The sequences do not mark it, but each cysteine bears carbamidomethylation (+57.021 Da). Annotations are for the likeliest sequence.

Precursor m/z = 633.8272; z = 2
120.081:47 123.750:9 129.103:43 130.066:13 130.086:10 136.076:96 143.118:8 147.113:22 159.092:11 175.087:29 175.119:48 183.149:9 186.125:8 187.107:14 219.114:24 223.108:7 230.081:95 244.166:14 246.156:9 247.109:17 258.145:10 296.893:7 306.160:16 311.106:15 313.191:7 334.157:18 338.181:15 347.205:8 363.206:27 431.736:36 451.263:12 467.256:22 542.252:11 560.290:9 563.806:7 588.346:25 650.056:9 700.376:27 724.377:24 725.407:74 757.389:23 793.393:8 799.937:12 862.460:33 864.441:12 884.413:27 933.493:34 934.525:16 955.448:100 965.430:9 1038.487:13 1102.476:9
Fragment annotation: y1 175.119, y2 246.156, y3 347.205, y5 588.346, y6 725.407, y6^2 363.206, y7 862.460, y7^2 431.736, y8 933.493, y8^2 467.256, y9^2 560.290, b2 334.157, b4 542.252, a2 306.160, Imm-F 120.081, Imm-W 159.092
Rank 1: FWAHHQLTAR (99%)
Molecular formula: C59H83N19O13; Explained intensity: 35%; Observed mass: 1265.640 Da; Peptide ends: one end was not made by the enzyme; Order not shown by the fragments: Q6-L7

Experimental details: The digest was prepared with trypsin. Instrument = Q Exactive HF.